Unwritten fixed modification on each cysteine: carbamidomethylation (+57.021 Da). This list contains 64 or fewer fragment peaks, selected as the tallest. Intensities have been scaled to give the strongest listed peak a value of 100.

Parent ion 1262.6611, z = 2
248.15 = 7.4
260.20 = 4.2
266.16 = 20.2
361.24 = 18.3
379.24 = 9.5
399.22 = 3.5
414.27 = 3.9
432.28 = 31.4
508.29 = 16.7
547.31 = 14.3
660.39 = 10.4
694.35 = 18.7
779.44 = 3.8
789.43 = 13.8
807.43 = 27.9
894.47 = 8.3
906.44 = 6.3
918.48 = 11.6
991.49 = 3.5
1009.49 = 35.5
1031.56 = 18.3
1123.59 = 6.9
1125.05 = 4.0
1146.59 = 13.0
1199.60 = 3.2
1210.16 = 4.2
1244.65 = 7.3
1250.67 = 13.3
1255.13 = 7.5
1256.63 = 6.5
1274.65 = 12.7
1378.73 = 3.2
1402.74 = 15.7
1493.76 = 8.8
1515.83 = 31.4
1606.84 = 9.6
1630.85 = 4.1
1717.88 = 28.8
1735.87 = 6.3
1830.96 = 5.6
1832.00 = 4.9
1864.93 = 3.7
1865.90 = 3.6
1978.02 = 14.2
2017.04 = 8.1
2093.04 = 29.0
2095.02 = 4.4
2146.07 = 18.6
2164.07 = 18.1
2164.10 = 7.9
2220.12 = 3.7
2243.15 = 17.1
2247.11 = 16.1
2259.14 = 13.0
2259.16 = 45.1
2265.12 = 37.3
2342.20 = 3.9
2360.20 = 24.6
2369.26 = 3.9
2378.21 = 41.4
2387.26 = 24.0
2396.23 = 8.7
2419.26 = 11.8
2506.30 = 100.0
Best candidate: HKLEGEISDLKQDIEELDATLK
Confidence: 0.99
Formula: C109H182N28O40 | Theoretical neutral mass: 2523.3068 Da | Intensity explained: 75% | Bonds covered: 20 of 21 | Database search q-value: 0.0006 | From protein: Myosin motor domain-containing protein (NEMVEDRAFT_v1g60683, A7RUF8) | Location: 223-244 | Organism: Nematostella vectensis | Observed mass: 2523.308 Da | Order not shown by the fragments: G5-E6
Peak annotations: 248.15 b2-H2O, 260.20 y2, 266.16 b2, 379.24 b3, 414.27 y4-H2O, 432.28 y4, 508.29 b4, 547.31 y5, 660.39 y6, 694.35 b6, 779.44 a7, 789.43 y7, 807.43 b7, 894.47 b8, 918.48 y8, 991.49 b9-H2O, 1009.49 b9, 1031.56 y9, 1146.59 y10, 1250.67 b11, 1256.63 y11-H2O, 1274.65 y11, 1378.73 b12, 1402.74 y12, 1493.76 b13, 1515.83 y13, 1606.84 b14, 1630.85 y14, 1717.88 y15, 1735.87 b15, 1830.96 y16, 1864.93 b16, 1978.02 b17, 2017.04 y18, 2093.04 b18, 2146.07 y19, 2164.07 b19, 2247.11 b20-H2O, 2259.16 y20, 2265.12 b20, 2360.20 b21-H2O, 2369.26 y21-H2O, 2378.21 b21, 2387.26 y21

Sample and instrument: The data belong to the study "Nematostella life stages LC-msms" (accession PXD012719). The material is from Nematostella vectensis. Protease used: trypsin. Which instrument? Q Exactive. Charge deconvolution was applied to those fragments whose charge was readable.